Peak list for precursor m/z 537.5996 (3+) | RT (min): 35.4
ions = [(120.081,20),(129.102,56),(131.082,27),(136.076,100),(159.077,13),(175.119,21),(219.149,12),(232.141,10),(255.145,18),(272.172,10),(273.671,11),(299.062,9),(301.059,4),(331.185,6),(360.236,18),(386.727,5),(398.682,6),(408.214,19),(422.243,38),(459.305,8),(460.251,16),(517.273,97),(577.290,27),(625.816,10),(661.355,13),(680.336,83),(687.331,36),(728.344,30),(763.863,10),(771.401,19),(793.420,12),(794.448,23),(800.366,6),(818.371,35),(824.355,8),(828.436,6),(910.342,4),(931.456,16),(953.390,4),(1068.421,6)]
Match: KQTEAEMLYGSTPR
P(correct): 0.99
Also possible: none
Modifications: none | Theoretical neutral mass: 1609.7770 Da | Error: -0.0 ppm | Intensity explained: 54% | Bond coverage: 7 of 13 | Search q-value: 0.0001 | From protein: Protein regulator of cytokinesis 1 (Prc1, Q99K43) | Residues: 456-469 | Protein's organism: Mus musculus | Neutral mass: 1609.777 Da
Assigned peaks:
120.081 b2-H2O 2+
136.076 Y immonium
175.119 y1
255.145 y2-NH3
272.172 y2
460.251 y4
517.273 y5
680.336 y6
687.331 b6
793.420 y7
800.366 b7-H2O
818.371 b7
931.456 b8

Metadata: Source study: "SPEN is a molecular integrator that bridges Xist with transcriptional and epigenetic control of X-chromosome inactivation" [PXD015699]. Source organism: Mus musculus. Nuclear extracts from 50 million cells, sonication and Benzonase digestion, overnight GFP-trap magnetic agarose immunoprecipitation, five washes. Conditions of this sample: material: nuclear extract; extract: GFP-trap immunoprecipitate. The protease used was trypsin. Tandem mass spectra were obtained on Q Exactive HF-X by means of HCD fragmentation.